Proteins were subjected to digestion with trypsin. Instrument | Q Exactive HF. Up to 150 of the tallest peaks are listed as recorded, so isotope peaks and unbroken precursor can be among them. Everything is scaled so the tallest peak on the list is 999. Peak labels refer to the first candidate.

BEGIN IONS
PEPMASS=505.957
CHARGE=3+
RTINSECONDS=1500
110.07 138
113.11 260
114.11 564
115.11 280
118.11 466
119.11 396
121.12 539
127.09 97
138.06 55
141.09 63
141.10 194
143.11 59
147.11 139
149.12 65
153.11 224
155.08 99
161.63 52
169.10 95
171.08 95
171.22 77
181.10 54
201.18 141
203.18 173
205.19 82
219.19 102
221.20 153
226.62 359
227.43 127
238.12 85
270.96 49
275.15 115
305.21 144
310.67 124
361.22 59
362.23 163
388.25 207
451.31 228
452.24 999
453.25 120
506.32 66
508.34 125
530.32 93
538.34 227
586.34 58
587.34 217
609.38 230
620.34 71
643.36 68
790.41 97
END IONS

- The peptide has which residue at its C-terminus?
  That is lysine (K).

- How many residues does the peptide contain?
  A total of 9 residues.

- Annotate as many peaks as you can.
  y(1) = 451.31; y(2) = 538.34; y(3) = 609.38; b(1) = 452.24; b(3) = 620.34; tag ion = 305.21; reporter = 113.11; reporter = 114.11; reporter = 115.11; reporter = 118.11; reporter = 119.11; reporter = 121.12; b(1)+i = 453.25

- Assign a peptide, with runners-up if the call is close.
  [+304.2054]-M[+15.9949]PASTVASK[+304.2054] 99%